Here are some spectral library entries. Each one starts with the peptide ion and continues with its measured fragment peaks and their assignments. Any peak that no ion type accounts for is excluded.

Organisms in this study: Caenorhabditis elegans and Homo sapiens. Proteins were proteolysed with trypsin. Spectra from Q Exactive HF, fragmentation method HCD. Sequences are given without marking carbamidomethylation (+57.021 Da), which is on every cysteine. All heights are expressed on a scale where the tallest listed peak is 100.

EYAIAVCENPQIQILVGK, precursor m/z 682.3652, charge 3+
(143.118,14) int. AV-CO
(147.113,21) y1
(157.134,26) int. AI-CO
(171.113,12) int. AV
(185.129,27) int. AI
(186.124,15) y2-H2O
(187.108,8) y2-NH3
(198.123,8) int. PQ-CO
(204.134,96) y2
(214.155,8) int. QI-CO
(226.119,60) int. PQ
(227.175,9) int. IL
(235.107,9) int. YA
(242.150,30) int. QI
(256.165,22) int. AIA
(260.106,16) int. VC
(262.085,16) int. CE-CO
(265.118,100) a2
(275.103,22) b2-H2O
(290.080,40) int. CE
(293.113,45) b2
(303.203,48) y3
(331.144,14) int. AVC
(339.203,25) int. PQI
(346.139,36) b3-H2O
(355.235,32) int. IQI
(364.150,55) b3
(389.148,9) int. VCE
(404.123,46) int. CEN
(416.287,37) y4
(454.304,10) int. QILV
(459.224,30) b4-H2O
(467.262,36) int. PQIQ
(477.237,12) b4
(489.803,11) y9-NH3^2
(498.317,44) y9^2
(529.372,23) y5
(530.262,21) b5-H2O
(548.271,17) b5
(580.348,30) int. PQIQI
(640.409,10) y6-NH3
(647.342,10) b6
(657.431,29) y6
(693.432,17) int. PQIQIL
(770.515,41) y7
(881.554,7) y8-NH3
(898.581,11) y8
(995.626,67) y9
(1109.676,7) y10
Est. probability: 99%

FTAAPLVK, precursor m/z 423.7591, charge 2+
(70.066,26) imm(P)
(72.081,55) imm(V)
(74.061,7) imm(T)
(84.081,10) imm(K-NH3)
(86.097,100) imm(L/I)
(120.081,54) imm(F)
(129.102,14) y1-H2O
(130.086,8) y1-NH3
(147.113,17) y1
(183.149,5) int. PL-CO
(185.165,14) int. LV-CO
(211.145,7) int. PL
(213.160,5) int. LV
(221.128,11) a2
(231.112,4) b2-H2O
(240.136,3) int. AAP
(246.182,6) y2
(249.125,4) b2
(310.213,3) int. PLV
(341.220,3) y7-H2O^2
(353.217,3) int. AAPL
(456.320,11) y4
(598.393,5) y6
(699.443,4) y7
Est. probability: 95%

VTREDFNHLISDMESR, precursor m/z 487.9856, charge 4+
(158.093,27) y1-NH3
(175.119,53) y1
(183.112,16) b2-H2O
(201.123,47) b2
(245.126,15) y2-NH3
(262.150,74) y2
(373.183,25) y3-H2O
(391.192,78) y3
(409.214,18) b10^3
(500.236,100) b8^2
(522.233,23) y4
(556.779,39) b9^2
(601.295,16) b5
(724.289,16) y6
(862.402,59) b7
(999.462,14) b8
Est. probability: 99%

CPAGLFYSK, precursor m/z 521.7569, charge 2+
(84.081,48) imm(K-NH3)
(86.097,100) imm(L/I)
(120.081,86) imm(F)
(129.102,88) y1-H2O
(130.086,38) y1-NH3
(133.043,49) a1
(136.076,93) imm(Y)
(147.113,78) y1
(216.134,15) y2-H2O
(226.117,10) int. PAG
(234.145,40) y2
(242.151,13) int. AGL
(329.128,19) b3
(339.200,9) int. PAGL
(397.208,22) y3
(441.740,19) y8^2
(544.278,15) y4
(714.385,22) y6
(785.421,22) y7
Est. probability: 99%

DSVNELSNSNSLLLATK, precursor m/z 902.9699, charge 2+
(129.102,87) y1-H2O
(130.087,59) y1-NH3
(147.113,100) y1
(203.066,23) b2
(248.161,54) y2
(284.125,47) b3-H2O
(319.199,51) y3
(357.177,30) int. NEL
(432.283,45) y4
(545.223,30) b5
(545.364,19) y5
(946.553,20) y9
(1060.593,21) y10
(1147.635,92) y11
(1260.721,42) y12
(1373.661,21) b13
(1374.673,31) b13 13C
Est. probability: 99%